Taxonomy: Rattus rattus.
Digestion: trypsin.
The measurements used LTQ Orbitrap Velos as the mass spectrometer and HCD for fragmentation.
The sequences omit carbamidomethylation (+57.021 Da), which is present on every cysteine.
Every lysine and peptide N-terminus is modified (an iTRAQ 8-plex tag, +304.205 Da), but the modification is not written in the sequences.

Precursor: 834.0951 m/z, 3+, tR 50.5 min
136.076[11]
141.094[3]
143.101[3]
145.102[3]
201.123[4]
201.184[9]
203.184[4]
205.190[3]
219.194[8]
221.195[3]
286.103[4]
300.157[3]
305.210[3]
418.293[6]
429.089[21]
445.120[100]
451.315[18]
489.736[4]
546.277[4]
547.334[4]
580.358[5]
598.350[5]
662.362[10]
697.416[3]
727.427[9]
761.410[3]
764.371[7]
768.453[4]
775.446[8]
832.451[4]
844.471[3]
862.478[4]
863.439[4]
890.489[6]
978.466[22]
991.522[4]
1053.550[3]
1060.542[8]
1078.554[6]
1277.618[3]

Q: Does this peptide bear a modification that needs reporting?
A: No, there is none to report.

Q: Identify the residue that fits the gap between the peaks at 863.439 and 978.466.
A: Gap: 115.027 | Match: aspartate (D) | Residue mass: 115.027

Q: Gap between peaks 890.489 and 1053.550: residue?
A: Measured gap 163.061 versus residue mass 163.063: a match to tyrosine (Y).

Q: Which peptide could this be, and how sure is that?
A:
1. TQDDVDIADVAYYFEK (high)

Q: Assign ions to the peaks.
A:
978.47  b6
451.32  y1
136.08  imm. Y
727.43  y3
764.37  b4
890.49  y4
580.36  y2
863.44  b5
305.21  tag ion
1053.55  y5
1277.62  b9
300.16  internal-DIA

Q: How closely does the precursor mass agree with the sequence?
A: The calculated m/z equals 834.0950; accordingly, the error equals +0.2 ppm.

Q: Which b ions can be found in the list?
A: b4, b5, b6 and b9.